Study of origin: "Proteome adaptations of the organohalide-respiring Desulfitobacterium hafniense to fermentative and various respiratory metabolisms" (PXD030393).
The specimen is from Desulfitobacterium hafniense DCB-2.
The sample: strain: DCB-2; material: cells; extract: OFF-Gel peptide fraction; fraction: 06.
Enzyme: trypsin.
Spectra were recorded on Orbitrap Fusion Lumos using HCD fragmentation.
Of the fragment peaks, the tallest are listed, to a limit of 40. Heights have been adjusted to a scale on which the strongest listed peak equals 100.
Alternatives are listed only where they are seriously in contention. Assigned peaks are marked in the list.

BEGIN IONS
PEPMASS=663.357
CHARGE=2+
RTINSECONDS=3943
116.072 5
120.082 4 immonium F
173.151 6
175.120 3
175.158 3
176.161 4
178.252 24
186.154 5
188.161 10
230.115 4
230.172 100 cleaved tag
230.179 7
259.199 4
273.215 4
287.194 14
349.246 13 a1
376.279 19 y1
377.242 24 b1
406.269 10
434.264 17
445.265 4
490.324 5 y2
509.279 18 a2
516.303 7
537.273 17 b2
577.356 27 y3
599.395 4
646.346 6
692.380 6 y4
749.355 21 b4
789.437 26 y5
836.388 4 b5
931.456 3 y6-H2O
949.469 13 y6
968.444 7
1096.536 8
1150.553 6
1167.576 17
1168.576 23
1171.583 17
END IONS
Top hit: (tmt)-FC(cam)PDSNK(tmt) [99%]
Mods: a TMT 6/10/11-plex tag on the N-terminus, carbamidomethylation on C2 and a TMT 6/10/11-plex tag on K7
Formula: C52[13C]8H94N12[15N]2O17S
Theoretical neutral mass: 1324.6851 Da
Share of listed intensity explained: 58%
Backbone bonds with an ion: 6 of 6
Observed mass: 1324.699 Da